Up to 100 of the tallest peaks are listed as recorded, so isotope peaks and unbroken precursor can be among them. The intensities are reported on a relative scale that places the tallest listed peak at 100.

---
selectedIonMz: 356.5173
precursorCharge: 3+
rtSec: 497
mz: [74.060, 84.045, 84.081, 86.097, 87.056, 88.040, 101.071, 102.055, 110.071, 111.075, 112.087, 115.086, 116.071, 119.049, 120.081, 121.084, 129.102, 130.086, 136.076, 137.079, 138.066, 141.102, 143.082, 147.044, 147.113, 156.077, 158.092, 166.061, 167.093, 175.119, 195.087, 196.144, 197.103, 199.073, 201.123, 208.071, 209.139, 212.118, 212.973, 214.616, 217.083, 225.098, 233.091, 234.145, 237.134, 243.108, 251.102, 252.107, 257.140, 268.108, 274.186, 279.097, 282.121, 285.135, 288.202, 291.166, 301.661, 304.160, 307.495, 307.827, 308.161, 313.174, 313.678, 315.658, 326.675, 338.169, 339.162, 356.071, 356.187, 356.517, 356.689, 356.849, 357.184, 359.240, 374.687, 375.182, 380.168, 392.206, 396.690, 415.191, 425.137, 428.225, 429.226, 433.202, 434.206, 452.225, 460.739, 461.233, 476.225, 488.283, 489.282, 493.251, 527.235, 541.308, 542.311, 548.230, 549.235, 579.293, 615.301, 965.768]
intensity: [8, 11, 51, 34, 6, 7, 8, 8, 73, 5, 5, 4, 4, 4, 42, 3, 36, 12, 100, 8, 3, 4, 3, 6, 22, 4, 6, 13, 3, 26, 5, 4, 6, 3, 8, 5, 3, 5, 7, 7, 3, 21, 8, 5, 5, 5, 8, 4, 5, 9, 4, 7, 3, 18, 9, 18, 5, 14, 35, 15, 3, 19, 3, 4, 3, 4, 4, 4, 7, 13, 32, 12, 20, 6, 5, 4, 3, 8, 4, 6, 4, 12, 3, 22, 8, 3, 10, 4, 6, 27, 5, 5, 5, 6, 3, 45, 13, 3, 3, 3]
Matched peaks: [(147.113, "y1"), (74.060, "y1++"), (234.145, "y2"), (291.166, "y3"), (428.225, "y4"), (214.616, "y4++"), (541.308, "y5"), (392.206, "y7++"), (460.739, "y8++"), (307.495, "y8+++"), (285.135, "b2"), (527.235, "b4"), (129.102, "y1-H2O"), (130.086, "y1-NH3"), (326.675, "y6-NH3++"), (452.225, "y8-NH3++"), (257.140, "a2"), (356.517, "precursor+++"), (282.121, "internal-HGS"), (380.168, "internal-HNQ"), (493.251, "internal-HNQL"), (84.045, "Q-NH3 immonium"), (84.081, "K-NH3 immonium"), (86.097, "L/I immonium"), (87.056, "N immonium"), (101.071, "Q immonium"), (110.071, "H immonium"), (120.081, "F immonium"), (111.075, "H immonium 13C"), (121.084, "F immonium 13C"), (307.827, "y8+++ 13C"), (308.161, "y8+++ 13C2"), (356.849, "precursor+++ 13C"), (429.226, "y4 13C"), (542.311, "y5 13C")]
Ranked matches: {"FHNQLHGSK": "99%"}
Theoretical neutral mass: 1066.5308 Da | Error: -0.7 ppm | Explained intensity: 45% | Bonds covered: 7 of 8 | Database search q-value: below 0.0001 | Protein: Transmembrane protein 120A (TMEM120A, Q05B45) | Residues: 333-341 | Measured neutral mass: 1066.530 Da

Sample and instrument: The sample was sourced from Bos taurus. Conditions of this sample: strain: German Holstein; material: kidney cortex and medulla; medium: total mixed ration, 15% crude protein. Enzymatic digestion was performed using trypsin. Measurements were performed with Q Exactive HF as the instrument.